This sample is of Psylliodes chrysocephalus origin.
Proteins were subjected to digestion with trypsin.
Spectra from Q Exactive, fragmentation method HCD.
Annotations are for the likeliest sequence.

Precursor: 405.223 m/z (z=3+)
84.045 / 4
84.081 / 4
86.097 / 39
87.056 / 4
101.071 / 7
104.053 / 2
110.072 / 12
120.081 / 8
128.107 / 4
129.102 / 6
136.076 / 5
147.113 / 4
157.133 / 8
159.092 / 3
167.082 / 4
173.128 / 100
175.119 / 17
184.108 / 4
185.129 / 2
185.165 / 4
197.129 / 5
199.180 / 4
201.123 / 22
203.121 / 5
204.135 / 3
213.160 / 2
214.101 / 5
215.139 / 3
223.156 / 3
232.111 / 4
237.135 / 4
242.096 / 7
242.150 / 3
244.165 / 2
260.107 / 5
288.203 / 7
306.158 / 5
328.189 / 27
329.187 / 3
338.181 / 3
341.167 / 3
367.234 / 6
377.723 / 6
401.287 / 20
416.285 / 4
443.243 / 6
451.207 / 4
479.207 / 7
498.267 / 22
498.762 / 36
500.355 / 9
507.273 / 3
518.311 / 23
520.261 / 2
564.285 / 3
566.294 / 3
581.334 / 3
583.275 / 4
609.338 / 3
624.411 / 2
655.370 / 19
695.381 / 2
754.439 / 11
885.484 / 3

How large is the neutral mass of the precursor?
1212.647 Da, the result of (m/z minus 1.00728) times 3.

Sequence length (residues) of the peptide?
10 residues in total.

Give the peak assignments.
175.119 is y1+ +R | 306.158 is y2+ +M | 518.311 is y4+ +IV | 655.370 is y5+ +H | 328.189 is y5++ | 754.439 is y6+ +V | 377.723 is y6++ | 885.484 is y7+ +M | 443.243 is y7++ | 507.273 is y8++ +Q | 201.123 is b2+ +SL | 498.762 is y8-NH3++ | 173.128 is a2+ | 185.165 is int IV-CO | 213.160 is int IV | 232.111 is int QM-CO | 237.135 is int VH | 242.150 is int LQ | 260.107 is int QM | 84.045 is immonium Q-NH3 | 86.097 is immonium L/I | 101.071 is immonium Q | 104.053 is immonium M | 110.072 is immonium H

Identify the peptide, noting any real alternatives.
SLQMVHIVMR (prob. 99%)

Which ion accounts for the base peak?
The ion a2+ gives the peak at m/z 173.128; it corresponds to the first 2 residues (SL), charge 1+, minus CO.

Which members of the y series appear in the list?
y1, y2, y4, y5, y6, y7 and y8.

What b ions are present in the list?
b2.